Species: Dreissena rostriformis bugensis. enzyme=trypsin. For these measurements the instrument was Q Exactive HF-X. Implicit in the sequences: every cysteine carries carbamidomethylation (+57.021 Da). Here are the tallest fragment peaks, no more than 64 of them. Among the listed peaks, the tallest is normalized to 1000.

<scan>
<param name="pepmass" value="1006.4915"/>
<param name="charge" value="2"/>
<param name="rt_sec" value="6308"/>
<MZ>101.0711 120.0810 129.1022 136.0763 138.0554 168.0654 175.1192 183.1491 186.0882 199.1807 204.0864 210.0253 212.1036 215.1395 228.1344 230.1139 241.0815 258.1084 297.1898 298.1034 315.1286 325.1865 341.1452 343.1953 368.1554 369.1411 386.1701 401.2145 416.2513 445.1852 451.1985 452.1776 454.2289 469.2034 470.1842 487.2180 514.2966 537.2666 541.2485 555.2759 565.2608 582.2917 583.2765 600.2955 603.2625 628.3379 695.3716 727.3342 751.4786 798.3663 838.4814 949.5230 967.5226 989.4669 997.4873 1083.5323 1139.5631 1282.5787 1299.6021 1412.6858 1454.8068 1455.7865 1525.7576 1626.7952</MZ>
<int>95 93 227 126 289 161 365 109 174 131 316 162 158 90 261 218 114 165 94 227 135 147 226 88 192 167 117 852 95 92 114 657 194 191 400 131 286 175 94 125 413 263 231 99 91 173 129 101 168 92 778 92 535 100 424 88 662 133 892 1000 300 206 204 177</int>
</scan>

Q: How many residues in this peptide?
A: A total of 18 residues.

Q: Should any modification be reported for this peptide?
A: Modifications to report: none.

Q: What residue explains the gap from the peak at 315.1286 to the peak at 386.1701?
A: That is a gap of 71.0415, so it matches alanine (A) (residue mass 71.0371).

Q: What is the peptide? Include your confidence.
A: QEGATILCGDEPLNLPER
Confidence: very high
Other candidates: -

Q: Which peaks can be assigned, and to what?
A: [(101.0711, "a1"), (175.1192, "y1"), (215.1395, "internal-TI"), (228.1344, "internal-LN"), (230.1139, "a2"), (241.0815, "b2-NH3"), (258.1084, "b2"), (298.1034, "b3-NH3"), (315.1286, "b3"), (325.1865, "internal-PLN"), (343.1953, "internal-GATI"), (368.1554, "b4-H2O"), (369.1411, "b4-NH3"), (386.1701, "b4"), (401.2145, "y3"), (454.2289, "internal-EPLN"), (469.2034, "b5-H2O"), (470.1842, "b5-NH3"), (487.2180, "b5"), (514.2966, "y4"), (582.2917, "b6-H2O"), (583.2765, "b6-NH3"), (600.2955, "b6"), (628.3379, "y5"), (695.3716, "b7-H2O"), (838.4814, "y7"), (949.5230, "y8-H2O"), (967.5226, "y8"), (997.4873, "prec-H2O^2+"), (1139.5631, "y10"), (1282.5787, "y11-NH3"), (1299.6021, "y11"), (1412.6858, "y12"), (1525.7576, "y13"), (1626.7952, "y14")]

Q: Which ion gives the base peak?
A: The ion observed at m/z 1412.6858 is y12. It represents the last 12 residues (LCGDEPLNLPER), charge 1+.